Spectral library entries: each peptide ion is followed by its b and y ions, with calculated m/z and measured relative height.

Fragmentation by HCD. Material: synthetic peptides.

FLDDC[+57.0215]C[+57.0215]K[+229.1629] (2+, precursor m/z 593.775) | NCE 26
261.160 440 b2
376.187 210 b3
376.276 470 y1
406.186 40 y4(2+)
463.699 180 y5(2+)
491.214 140 b4
520.241 230 y6(2+)
536.306 619 y2
651.244 30 b5
696.337 390 y3
811.364 350 y4
926.391 999 y5

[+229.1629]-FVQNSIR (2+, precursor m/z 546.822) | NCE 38
175.119 999 y1
288.203 130 y2
375.235 70 y3
377.239 400 b1
476.307 420 b2
489.278 80 y4
604.366 430 b3
617.337 150 y5
716.405 300 y6
718.409 360 b4
805.441 509 b5
918.525 150 b6

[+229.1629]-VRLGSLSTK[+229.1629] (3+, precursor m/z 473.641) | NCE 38
239.165 50 y2(2+)
243.174 290 b2(2+)
282.681 20 y3(2+)
299.716 30 b3(2+)
328.226 80 b4(2+)
329.239 120 b1
371.742 200 b5(2+)
376.276 759 y1
428.284 90 b6(2+)
471.800 160 b7(2+)
477.323 699 y2
485.340 40 b2
522.324 90 b8(2+)
545.843 40 y8(2+)
564.355 999 y3
655.445 20 b4
677.440 130 y4
742.477 30 b5
764.472 40 y5
821.493 70 y6
855.561 30 b6
934.577 40 y7
942.593 30 b7
1043.641 30 b8

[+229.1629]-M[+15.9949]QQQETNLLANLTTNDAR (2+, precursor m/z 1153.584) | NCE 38
175.119 190 y1
246.156 999 y2
361.183 60 y3
377.206 80 b1
475.226 60 y4
505.264 30 b2
576.274 80 y5
633.323 40 b3
677.321 100 y6
761.381 20 b4
790.405 50 y7
890.424 30 b5
904.448 90 y8
975.485 140 y9
991.472 20 b6
1088.569 110 y10
1105.515 30 b7
1201.654 50 y11
1218.599 20 b8
1315.696 60 y12
1331.683 10 b9
1416.744 70 y13
1545.787 40 y14
1673.845 20 y15
1801.904 10 y16

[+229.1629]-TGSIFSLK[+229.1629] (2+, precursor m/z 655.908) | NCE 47
331.218 310 b1
376.276 859 y1
388.239 340 b2
475.271 999 b3
489.360 310 y2
576.392 220 y3
588.355 340 b4
723.460 100 y4
735.424 150 b5
822.456 80 b6

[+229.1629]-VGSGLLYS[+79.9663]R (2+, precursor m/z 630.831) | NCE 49
175.119 290 y1
329.239 260 b1
386.260 160 b2
473.292 300 b3
530.314 999 b4
643.398 370 b5
756.482 50 b6

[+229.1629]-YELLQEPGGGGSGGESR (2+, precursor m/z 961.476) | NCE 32
175.119 300 y1
262.151 290 y2
393.234 220 b1
448.215 20 y4
505.237 40 y5
522.276 529 b2
592.269 20 y6
635.360 460 b3
649.290 30 y7
706.311 40 y8
748.444 370 b4
763.333 40 y9
820.354 50 y10
876.503 360 b5
917.407 999 y11
1005.545 539 b6
1046.450 180 y12
1102.598 10 b7
1159.620 20 b8
1174.508 180 y13
1216.641 20 b9
1273.663 10 b10
1287.592 170 y14
1400.676 130 y15
1474.738 10 b13
1529.719 90 y16
1660.802 30 b15
1747.834 30 b16

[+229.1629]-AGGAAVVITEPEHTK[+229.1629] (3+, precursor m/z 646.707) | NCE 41
301.207 40 b1
307.695 130 y3(2+)
358.229 20 b2
372.216 20 y4(2+)
376.276 250 y1
415.250 40 b3
420.742 70 y5(2+)
477.323 430 y2
486.287 230 b4
557.324 869 b5
614.382 210 y3
656.393 999 b6
743.425 70 y4
755.461 490 b7
840.478 240 y5
868.545 70 b8
1070.568 40 y7
1098.636 10 b10
1183.652 10 y8